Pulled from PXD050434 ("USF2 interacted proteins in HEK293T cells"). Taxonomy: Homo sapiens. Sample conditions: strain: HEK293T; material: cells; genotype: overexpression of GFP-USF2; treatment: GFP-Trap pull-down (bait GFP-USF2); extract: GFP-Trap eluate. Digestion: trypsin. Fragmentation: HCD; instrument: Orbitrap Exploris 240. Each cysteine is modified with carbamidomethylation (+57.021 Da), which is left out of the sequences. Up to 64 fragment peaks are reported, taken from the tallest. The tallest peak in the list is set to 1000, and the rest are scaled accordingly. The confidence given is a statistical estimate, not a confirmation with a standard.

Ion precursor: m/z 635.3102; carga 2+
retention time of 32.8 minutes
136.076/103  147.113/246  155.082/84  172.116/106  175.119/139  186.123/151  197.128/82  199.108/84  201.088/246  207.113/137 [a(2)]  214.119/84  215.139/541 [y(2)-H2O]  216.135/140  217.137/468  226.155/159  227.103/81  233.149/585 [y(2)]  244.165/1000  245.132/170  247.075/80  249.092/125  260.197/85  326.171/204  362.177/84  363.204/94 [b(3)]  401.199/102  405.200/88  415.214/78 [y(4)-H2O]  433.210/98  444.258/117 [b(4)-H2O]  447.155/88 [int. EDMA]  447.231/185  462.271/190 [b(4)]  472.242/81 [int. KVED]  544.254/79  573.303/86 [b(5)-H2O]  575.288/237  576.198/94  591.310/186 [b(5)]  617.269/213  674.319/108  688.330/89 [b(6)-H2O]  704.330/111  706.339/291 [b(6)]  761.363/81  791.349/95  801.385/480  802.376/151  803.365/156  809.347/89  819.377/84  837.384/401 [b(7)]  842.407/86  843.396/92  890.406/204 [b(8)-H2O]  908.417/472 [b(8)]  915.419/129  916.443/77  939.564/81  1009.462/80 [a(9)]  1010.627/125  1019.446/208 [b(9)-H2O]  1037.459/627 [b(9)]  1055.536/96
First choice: FSKVEDMAELT
Chance of being right: 0.90
Lower-ranked matches: none found
Molecular formula: C55H88N12O20S
Calculated monoisotopic mass: 1268.5959 Da
Mass error: +7.9 ppm
Intensity explained: 39%
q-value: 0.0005
Neutral mass: 1268.606 Da
Specificity: one end was not made by the enzyme
Residues whose order the peaks leave open: F1-K3, L10-T11